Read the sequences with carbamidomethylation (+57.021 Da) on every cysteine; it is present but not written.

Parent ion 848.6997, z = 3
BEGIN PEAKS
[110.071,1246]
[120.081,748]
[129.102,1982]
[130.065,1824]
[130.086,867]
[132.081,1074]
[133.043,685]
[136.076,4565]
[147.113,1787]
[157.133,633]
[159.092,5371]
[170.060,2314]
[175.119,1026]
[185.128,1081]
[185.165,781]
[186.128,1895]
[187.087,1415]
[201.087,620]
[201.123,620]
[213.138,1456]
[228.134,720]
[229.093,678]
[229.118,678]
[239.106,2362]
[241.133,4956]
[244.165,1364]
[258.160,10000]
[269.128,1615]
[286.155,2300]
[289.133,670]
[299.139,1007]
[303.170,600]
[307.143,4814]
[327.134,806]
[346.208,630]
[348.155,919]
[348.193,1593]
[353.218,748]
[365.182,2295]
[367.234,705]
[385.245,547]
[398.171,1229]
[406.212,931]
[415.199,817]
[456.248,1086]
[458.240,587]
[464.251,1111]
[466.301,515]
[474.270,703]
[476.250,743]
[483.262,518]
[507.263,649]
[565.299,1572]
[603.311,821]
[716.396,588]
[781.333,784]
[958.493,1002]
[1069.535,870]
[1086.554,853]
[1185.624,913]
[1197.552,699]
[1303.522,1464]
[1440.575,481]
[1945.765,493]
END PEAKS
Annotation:
- y1, 147.11
- y2, 307.14
- y3, 406.21
- y4, 507.26
- y6, 781.33
- y10, 1303.52
- y11, 1440.58
- y15, 1945.77
- b2, 286.16
- b3, 415.20
- y1-H2O, 129.10
- y1-NH3, 130.09
- y2-H2O, 289.13
- a2, 258.16
- int AL-CO, 157.13
- int AL, 185.13
- int EA, 201.09
- int TV, 201.12
- int LN, 228.13
- int NN, 229.09
- int VE, 229.12
- imm. H, 110.07
- imm. F, 120.08
- imm. C(cam), 133.04
- imm. Y, 136.08
- imm. W, 159.09
Proposed peptides:
1. WVEALNNNYHSQCFNCTVCK (confident, 99%)
Mods: only the fixed ones
Molecular formula: C108H158N32O34S3
Theoretical neutral mass: 2543.0780 Da
Precursor mass error: -0.3 ppm
Explained intensity: 50%
Backbone bonds with an ion: 10 of 19
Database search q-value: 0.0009

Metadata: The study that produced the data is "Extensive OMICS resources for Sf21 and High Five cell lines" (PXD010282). Species listed for the study: Spodoptera frugiperda and Trichoplusia ni. Conditions of this sample: strain: Sf21; material: cells; extract: tryptic peptides, high pH reversed-phase prefractionated; method: MaxQuant Andromeda peak list, HCD FTMS. The peptides result from digestion with trypsin. These are deconvoluted peaks, so an ion of higher charge, the precursor included, can appear at its 1+ m/z.